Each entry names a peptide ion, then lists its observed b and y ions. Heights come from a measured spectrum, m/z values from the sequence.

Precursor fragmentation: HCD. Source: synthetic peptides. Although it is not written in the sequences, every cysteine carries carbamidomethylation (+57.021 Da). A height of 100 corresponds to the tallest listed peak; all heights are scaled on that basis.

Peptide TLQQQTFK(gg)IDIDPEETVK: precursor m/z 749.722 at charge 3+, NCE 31
147.113 8 y1
215.139 23 b2
246.181 4 y2
343.198 9 b3
347.229 8 y3
351.687 7 y6++
409.201 2 y7++
471.256 12 b4
476.271 8 y4
545.288 4 b8++
599.315 5 b5
605.314 5 y5
659.344 2 b10++
700.362 5 b6
700.867 9 y11++
702.367 100 y6
774.401 5 y12++
817.394 38 y7
824.925 3 y13++
847.431 5 b7
888.954 2 y14++
930.478 25 y8
1017.013 3 y16++
1045.505 55 y9
1073.555 2 y17++
1089.569 4 b8
1158.589 28 y10
1400.727 5 y11
1547.795 2 y12
1648.843 1 y13

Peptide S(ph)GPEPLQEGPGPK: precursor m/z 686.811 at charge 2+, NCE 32
147.113 2 y1
244.166 5 y2
301.187 7 y3
322.080 3 b3
398.240 12 y4
451.122 1 b4
455.261 22 y5
461.753 14 y9++
574.801 5 y11++
584.304 13 y6
603.312 2 y12++
712.362 12 y7
825.446 8 y8
922.499 100 y9
1051.542 48 y10
1148.595 1 y11

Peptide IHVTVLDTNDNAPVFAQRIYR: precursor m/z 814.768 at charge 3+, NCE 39
175.119 27 y1
251.150 100 b2
338.182 12 y2
350.219 25 b3
451.266 10 y3
477.269 2 y7++
575.330 14 y9++
610.849 5 y10++
667.870 44 y11++
695.852 2 b13++
725.383 3 y12++
782.405 3 y13++
832.929 25 y14++
890.442 5 y15++
946.984 7 y16++
953.532 4 y7
993.536 6 b9
996.518 4 y17++
1047.042 12 y18++
1052.600 2 y8
1096.577 10 y19++
1149.653 6 y9
1220.690 2 y10
1334.733 2 y11

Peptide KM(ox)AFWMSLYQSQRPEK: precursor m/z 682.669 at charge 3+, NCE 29
147.113 18 y1
276.138 7 b2
347.175 5 b3
372.704 9 y6++
373.208 25 y3
406.185 7 b6++
436.733 14 y7++
449.701 14 b7++
494.243 9 b4
518.265 34 y8++
529.309 14 y4
574.807 9 y9++
618.323 16 y10++
657.368 20 y5
680.323 18 b5
683.843 11 y11++
695.320 5 b11++
744.400 100 y6
776.882 18 y12++
811.363 16 b6
837.400 11 b13++
850.417 14 y13++
872.458 84 y7
885.935 39 y14++
898.395 32 b7
950.448 7 b15++
959.453 41 y15++
1011.479 36 b8
1035.522 68 y8
1148.606 11 y9
1174.542 9 b9
1235.638 23 y10
1366.678 7 y11

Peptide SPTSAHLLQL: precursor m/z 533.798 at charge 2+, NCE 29
132.102 67 y1
185.092 46 b2
260.160 46 y2
286.140 11 b3
291.138 4 b6++
347.680 21 b7++
373.172 3 b4
373.245 8 y3
404.222 25 b8++
444.209 4 b5
468.251 68 b9++
486.329 1 y4
490.282 42 y9++
581.268 25 b6
694.352 56 b7
781.457 19 y7
807.436 100 b8
882.504 42 y8
935.495 47 b9
979.557 2 y9